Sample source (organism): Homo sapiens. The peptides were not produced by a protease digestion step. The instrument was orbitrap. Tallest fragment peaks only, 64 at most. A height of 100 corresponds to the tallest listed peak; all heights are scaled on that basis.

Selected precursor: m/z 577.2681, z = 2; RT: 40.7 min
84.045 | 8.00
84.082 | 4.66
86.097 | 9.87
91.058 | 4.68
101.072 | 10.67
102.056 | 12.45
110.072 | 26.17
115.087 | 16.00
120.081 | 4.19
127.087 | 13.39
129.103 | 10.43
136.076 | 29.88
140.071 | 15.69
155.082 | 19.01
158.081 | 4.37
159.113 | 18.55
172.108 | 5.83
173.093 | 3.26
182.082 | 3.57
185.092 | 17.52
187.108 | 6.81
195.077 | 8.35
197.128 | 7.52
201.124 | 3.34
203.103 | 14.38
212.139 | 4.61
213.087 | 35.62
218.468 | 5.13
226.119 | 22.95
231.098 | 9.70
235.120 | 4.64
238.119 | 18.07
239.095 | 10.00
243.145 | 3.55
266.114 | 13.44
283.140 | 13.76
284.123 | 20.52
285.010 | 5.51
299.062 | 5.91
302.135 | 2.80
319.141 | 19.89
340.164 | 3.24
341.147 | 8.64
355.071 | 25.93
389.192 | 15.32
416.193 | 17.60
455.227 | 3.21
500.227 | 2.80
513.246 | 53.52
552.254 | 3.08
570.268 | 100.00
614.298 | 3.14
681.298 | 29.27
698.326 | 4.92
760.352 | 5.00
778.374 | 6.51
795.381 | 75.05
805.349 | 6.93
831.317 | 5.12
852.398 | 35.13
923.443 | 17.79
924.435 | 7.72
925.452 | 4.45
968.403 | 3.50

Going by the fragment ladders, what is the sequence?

Given a precursor m/z of 577.2681 and a charge of 2+, the neutral mass equals 1152.522 Da.

We read the y series from the C-terminus, starting from water plus a proton (19.018):
y1 182.082: +163.064 = Y
y2 319.141: +137.059 = H
y3 416.193: +97.052 = P
y4 513.246: +97.053 = P
y5 570.268: +57.022 = G
y6 698.326: +128.058 = Q
y7 795.381: +97.055 = P
y8 852.398: +57.017 = G
y9 923.443: +71.045 = A
Gap between the last y ion and the whole peptide (MH+): 230.09 = a gap that fits E + T (order open)

From a start of one proton (1.007), the b ions read from the N-terminal end:
b2 231.098: +230.091 = a gap that fits E + T, or M + V (order open)
b3 302.135: +71.037 = A

Together the steps give [gap 230.091]AGPQGPPHY, with each open stretch written as its mass.

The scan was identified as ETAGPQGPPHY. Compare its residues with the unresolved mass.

The gap of 230.091 is ET, calculated 230.090.
Peptide mass: 1152.520 Da (calculated).

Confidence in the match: confident, 99%
Peak identities: y(1) (182.082), y(2) (319.141), y(3) (416.193), y(4) (513.246), y(5) (570.268), y(6) (698.326), y(7) (795.381), y(8) (852.398), y(9) (923.443), b(2) (231.098), b(3) (302.135), y(6)-17 (681.298), b(2)-18 (213.087), b(3)-18 (284.123), b(4)-18 (341.147), a(1) (102.056), a(2) (203.103), internal GP-28 (127.087), internal GP (155.082), internal TA (173.093), internal PQ (226.119), internal PH (235.120), internal GPQ (283.140), internal GPQG (340.164), internal GPPH (389.192), immonium E-18 (84.045), immonium Q (101.072), immonium H (110.072), immonium Y (136.076)